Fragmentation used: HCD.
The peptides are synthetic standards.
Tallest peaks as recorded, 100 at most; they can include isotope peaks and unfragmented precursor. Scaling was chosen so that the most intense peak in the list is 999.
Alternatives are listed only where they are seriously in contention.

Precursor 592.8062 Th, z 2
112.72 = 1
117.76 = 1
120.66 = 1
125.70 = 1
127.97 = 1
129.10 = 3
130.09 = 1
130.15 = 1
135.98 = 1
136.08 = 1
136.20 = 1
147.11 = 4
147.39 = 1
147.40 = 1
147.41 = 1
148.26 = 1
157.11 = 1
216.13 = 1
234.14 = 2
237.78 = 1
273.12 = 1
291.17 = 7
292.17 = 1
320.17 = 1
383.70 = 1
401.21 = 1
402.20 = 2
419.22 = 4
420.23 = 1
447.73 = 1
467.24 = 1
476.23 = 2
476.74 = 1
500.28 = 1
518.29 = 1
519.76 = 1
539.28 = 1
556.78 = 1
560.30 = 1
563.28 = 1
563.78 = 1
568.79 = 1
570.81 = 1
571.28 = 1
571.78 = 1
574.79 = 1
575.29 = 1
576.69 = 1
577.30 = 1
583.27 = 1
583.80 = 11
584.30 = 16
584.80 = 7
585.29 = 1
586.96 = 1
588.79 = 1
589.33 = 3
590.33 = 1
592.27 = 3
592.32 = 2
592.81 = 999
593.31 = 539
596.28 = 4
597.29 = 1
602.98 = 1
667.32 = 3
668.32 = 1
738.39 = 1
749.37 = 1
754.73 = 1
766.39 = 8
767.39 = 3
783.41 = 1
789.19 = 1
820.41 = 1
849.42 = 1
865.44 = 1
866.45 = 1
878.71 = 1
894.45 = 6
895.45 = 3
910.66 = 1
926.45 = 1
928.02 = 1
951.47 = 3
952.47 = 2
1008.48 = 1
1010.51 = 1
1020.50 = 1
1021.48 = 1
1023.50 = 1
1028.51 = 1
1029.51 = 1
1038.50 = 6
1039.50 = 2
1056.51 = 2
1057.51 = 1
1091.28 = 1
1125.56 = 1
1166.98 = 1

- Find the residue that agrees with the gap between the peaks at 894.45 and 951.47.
  Delta = 57.02; match: glycine (G) (residue mass 57.02).

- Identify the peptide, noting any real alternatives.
  RYFEAVQGSK
Assignment confidence: firm
Alternatives: -

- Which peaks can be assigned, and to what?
  592.81 -> p++ | 593.31 -> p++ 13C | 584.30 -> p-NH3++ | 583.80 -> p-H2O++ | 766.39 -> b6 | 291.17 -> y3 | 584.80 -> p-NH3++ 13C | 894.45 -> b7 | 1038.50 -> b9 | 419.22 -> y4 | 147.11 -> y1 | 596.28 -> b4 | 951.47 -> b8 | 589.33 -> y6 | 129.10 -> y1-H2O | 667.32 -> b5 | 767.39 -> b6 13C | 895.45 -> b7 13C | 1039.50 -> b9 13C | 234.14 -> y2 | 476.23 -> b8++ | 402.20 -> y4-NH3 | 952.47 -> b8 13C | 1028.51 -> y9 | 401.21 -> y4-H2O | 738.39 -> a6 | 383.70 -> b6++ | 476.74 -> b8++ 13C | 447.73 -> b7++ | 518.29 -> y5 | 866.45 -> a7 | 216.13 -> y2-H2O | 1029.51 -> y9 13C | 130.09 -> y1-NH3 | 590.33 -> y6 13C | 865.44 -> y8 | 273.12 -> QGS internal | 1021.48 -> b9-NH3 | 1010.51 -> y9-H2O | 597.29 -> b4 13C | 320.17 -> b2 | 668.32 -> b5 13C | 1020.50 -> b9-H2O | 500.28 -> y5-H2O | 420.23 -> y4 13C | 467.24 -> b3 | 292.17 -> y3 13C | 519.76 -> b9++ | 136.08 -> imm Y

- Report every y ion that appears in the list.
  y1, y2, y3, y4, y5, y6, y8 and y9.

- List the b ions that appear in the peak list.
  b2, b3, b4, b5, b6, b7, b8 and b9.